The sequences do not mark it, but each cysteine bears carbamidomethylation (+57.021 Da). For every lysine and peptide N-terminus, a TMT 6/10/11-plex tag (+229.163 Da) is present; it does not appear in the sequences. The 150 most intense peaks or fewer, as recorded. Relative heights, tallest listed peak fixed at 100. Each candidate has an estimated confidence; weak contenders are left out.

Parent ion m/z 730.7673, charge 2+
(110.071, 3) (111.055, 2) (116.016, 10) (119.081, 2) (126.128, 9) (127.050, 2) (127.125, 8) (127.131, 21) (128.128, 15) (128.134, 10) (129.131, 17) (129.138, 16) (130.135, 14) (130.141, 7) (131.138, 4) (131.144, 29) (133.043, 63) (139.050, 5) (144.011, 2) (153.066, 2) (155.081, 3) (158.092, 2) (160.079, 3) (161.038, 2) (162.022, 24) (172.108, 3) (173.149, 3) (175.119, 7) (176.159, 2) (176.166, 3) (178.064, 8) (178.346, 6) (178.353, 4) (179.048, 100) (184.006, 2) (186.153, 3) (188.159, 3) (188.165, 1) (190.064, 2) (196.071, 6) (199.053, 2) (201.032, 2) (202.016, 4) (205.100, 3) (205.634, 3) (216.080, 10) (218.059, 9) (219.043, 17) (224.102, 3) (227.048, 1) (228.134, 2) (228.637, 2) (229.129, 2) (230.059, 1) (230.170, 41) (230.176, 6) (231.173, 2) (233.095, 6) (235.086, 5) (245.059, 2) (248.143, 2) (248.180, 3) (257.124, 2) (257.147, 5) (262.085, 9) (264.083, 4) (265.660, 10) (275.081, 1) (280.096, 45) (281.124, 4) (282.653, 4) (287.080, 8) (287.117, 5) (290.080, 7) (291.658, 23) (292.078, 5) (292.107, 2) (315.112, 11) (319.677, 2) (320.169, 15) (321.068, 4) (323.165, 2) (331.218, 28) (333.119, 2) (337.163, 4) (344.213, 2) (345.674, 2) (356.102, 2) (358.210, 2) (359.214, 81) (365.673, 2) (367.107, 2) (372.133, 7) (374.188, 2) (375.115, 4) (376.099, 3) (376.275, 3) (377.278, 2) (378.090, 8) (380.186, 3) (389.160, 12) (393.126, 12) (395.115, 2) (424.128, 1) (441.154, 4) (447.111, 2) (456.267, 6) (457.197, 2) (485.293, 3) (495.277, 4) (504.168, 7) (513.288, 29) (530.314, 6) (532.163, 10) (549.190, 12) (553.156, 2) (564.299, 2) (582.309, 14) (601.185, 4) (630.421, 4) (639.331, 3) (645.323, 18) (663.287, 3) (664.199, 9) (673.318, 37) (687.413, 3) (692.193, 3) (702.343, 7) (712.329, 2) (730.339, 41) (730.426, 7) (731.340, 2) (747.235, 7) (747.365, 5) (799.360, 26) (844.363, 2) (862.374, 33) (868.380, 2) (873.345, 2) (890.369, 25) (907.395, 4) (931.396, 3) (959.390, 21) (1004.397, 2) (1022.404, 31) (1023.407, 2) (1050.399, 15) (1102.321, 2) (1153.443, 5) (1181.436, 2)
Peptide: EPGCGCCMTC, probability 99%
Formula: C51[13C]4H90N15[15N]O20S5
Monoisotopic mass: 1459.5225 Da
Mass error: -1.7 ppm
Bond coverage: 8 of 9
Observed mass: 1459.520 Da
Order not shown by the fragments: G5-C6
Identified fragments:
mz,ion
126.128,tag reporter
127.125,tag reporter
127.131,tag reporter
128.128,tag reporter
128.134,tag reporter
129.131,tag reporter
129.138,tag reporter
130.135,tag reporter
130.141,tag reporter
131.138,tag reporter
131.144,tag reporter
133.043,C(cam) immonium
161.038,y1-H2O
179.048,y1
230.170,cleaved tag
231.173,cleaved tag 13C
262.085,y2-H2O
275.081,GCG internal
280.096,y2
315.112,PGC internal
331.218,a1
359.214,b1
372.133,PGCG internal
378.090,CGC internal
393.126,y3-H2O
456.267,b2
485.293,a3
495.277,b3-H2O
513.288,b3
532.163,PGCGC internal
553.156,y4-H2O
645.323,a4
673.318,b4
692.193,PGCGCC internal
712.329,b5-H2O
862.374,a6
890.369,b6
1022.404,a7
1023.407,a7 13C
1050.399,b7
1102.321,y9
1153.443,a8
1181.436,b8

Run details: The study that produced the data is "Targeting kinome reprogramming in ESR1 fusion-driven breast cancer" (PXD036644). The study's record names Homo sapiens and Mus musculus. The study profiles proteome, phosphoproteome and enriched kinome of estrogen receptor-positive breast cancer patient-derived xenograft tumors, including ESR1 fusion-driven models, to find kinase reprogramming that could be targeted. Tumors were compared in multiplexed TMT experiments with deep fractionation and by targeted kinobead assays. Recorded for this sample: material: patient-derived xenograft tumor; clinical group: ER-positive breast cancer; fraction: 05. The protease here was trypsin. Mass spectrometer LTQ Orbitrap, fragmentation HCD.